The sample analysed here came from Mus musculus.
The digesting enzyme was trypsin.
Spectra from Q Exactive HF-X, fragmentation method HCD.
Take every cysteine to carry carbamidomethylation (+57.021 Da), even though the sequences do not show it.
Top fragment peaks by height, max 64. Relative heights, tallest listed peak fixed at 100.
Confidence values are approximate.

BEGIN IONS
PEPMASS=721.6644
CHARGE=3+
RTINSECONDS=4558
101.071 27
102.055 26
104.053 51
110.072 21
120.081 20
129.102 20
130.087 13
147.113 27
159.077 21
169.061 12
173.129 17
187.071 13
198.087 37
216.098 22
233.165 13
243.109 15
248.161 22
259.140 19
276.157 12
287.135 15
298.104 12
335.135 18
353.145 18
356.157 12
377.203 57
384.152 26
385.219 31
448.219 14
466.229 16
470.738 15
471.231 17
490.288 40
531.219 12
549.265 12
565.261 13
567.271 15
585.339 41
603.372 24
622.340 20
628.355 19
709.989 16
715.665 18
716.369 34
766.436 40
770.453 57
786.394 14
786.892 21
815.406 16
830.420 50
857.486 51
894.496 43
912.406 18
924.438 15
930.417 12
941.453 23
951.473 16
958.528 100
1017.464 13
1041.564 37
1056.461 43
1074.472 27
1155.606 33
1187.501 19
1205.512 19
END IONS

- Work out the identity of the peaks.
    101.071 Q immonium
  102.055 a1
  104.053 M immonium
  110.072 H immonium
  129.102 y1-18
  130.087 y1-17
  147.113 y1
  159.077 a2
  169.061 b2-18
  187.071 b2
  248.161 y2
  298.104 b3-18
  385.219 y3
  470.738 y8-18(2+)
  471.231 y8-17(2+)
  565.261 y10-17(2+)
  585.339 y5
  715.665 precursor-18(3+)
  830.420 y7
  912.406 b8-18
  924.438 y16(2+)
  930.417 b8
  941.453 y8-17
  1056.461 b10-18
  1074.472 b10
  1187.501 b11-18
  1205.512 b11

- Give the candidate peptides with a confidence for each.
  1) EGEESRLESGMQNMSIHTK (prob. 0.99)

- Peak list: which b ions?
  b2, b8, b10 and b11.

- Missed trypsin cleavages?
  1 found, after R6.

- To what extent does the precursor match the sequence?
  We calculate m/z 721.6650, so the error is -0.9 ppm.